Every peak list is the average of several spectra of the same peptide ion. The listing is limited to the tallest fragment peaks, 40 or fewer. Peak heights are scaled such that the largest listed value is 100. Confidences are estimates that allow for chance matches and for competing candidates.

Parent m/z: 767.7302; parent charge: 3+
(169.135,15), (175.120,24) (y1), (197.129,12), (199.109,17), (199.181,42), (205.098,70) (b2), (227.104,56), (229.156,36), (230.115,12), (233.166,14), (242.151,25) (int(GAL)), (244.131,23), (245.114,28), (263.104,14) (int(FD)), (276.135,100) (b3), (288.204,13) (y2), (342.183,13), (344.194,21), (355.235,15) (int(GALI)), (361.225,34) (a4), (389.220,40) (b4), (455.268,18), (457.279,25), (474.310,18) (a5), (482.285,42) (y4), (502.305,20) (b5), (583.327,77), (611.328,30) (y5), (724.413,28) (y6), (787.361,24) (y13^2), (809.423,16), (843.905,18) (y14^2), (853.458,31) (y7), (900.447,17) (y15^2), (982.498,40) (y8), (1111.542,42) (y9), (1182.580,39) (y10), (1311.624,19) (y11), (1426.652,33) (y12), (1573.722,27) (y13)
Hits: {"FGALILLFDEAEEELEGHLR": "99%"}
Mods: none
Elemental formula: C105H161N25O33
Protein: Uncharacterized protein YhcO (yhcO, P64616)
Position in protein: 66-85
Protein's organism: Escherichia coli
Residues the ladder does not order: F1-G2, G17-H18

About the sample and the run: The sample analysed here came from Escherichia coli. Fragmentation mode: HCD.